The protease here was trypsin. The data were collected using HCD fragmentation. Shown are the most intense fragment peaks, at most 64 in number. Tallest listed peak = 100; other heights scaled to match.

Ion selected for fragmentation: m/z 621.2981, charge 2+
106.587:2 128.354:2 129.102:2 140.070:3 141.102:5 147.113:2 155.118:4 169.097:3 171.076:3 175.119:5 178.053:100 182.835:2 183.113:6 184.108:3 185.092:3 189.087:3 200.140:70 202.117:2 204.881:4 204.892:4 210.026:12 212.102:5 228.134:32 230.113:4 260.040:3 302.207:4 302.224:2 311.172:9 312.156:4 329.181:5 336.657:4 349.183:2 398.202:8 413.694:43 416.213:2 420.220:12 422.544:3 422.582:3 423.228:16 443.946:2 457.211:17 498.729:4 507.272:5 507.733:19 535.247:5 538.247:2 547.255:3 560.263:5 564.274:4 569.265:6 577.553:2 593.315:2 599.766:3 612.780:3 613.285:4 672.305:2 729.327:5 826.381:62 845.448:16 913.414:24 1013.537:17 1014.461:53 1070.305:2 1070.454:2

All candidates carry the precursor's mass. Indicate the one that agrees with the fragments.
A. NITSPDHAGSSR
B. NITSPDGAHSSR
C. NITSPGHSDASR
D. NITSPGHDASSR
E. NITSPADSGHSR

Candidate D.

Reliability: near certain
Fragment matches:
| m/z | ion |
|---|---|
| 175.119 | y1+ |
| 349.183 | y3+ |
| 420.220 | y4+ |
| 535.247 | y5+ |
| 672.305 | y6+ |
| 336.657 | y6++ |
| 729.327 | y7+ |
| 826.381 | y8+ |
| 413.694 | y8++ |
| 913.414 | y9+ |
| 457.211 | y9++ |
| 1014.461 | y10+ |
| 507.733 | y10++ |
| 564.274 | y11++ |
| 228.134 | b2+ |
| 329.181 | b3+ |
| 416.213 | b4+ |
| 498.729 | y10-H2O++ |
| 311.172 | b3-H2O+ |
| 312.156 | b3-NH3+ |
| 398.202 | b4-H2O+ |
| 200.140 | a2+ |
| 612.780 | p-NH3++ |
| 171.076 | int. TS-H2O |
| 185.092 | int. SP |
| 189.087 | int. TS |
| 613.285 | p-NH3++ iso1 |